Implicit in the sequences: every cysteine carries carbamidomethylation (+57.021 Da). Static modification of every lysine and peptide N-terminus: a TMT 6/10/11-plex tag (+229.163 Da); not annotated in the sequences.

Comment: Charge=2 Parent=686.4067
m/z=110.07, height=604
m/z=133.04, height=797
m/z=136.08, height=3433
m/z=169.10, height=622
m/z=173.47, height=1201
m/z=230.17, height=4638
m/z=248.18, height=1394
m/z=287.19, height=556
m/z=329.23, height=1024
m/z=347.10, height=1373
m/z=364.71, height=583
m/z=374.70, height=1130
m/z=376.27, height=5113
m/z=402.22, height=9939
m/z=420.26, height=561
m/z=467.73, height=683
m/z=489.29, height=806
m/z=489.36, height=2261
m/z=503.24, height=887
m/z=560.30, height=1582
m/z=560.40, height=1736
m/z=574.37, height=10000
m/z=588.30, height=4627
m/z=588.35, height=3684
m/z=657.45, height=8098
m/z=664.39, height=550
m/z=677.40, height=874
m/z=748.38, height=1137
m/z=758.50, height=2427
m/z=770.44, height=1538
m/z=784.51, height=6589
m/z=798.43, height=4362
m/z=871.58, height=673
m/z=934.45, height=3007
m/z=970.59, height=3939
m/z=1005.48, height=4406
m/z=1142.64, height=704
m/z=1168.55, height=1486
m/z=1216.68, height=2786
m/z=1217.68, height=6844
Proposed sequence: GDWPLPTK - 98%
Modified residues: only the fixed ones
Formula: C59[13C]8H104N12[15N]2O16
Intensity explained: 49%
Bonds covered: 5 of 7
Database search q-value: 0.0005
From protein: alcohol dehydrogenase (CTHT_0004620, G0RXX4)
Taxon: Chaetomium thermophilum
Observed mass: 1370.799 Da
Peak assignments: y1 +K 376.27 | y3 +PT 574.37 | y5 +PL 784.51 | y6 +W 970.59 | b1 +G 287.19 | b2 +D 402.22 | b3 +W 588.30 | b5 +PL 798.43 | a3 560.30 | a5 770.44 | precursor-H2O 2+ 677.40 | cleaved tag 230.17

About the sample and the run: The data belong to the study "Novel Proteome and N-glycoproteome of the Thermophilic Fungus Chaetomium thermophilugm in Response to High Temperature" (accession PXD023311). Material from Thermochaetoides thermophila was analysed. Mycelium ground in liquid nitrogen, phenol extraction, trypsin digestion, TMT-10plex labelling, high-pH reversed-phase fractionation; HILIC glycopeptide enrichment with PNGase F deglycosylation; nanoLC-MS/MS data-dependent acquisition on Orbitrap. Conditions of this sample: strain: CGMCC 3.17990; material: mycelium; medium: CCM medium; time: 3 days growth; temperature: 30, 50 and 55 °C mixed in one TMT set; fraction: 11. Proteins were subjected to digestion with trypsin. Recorded with HCD fragmentation (instrument: Q Exactive Plus).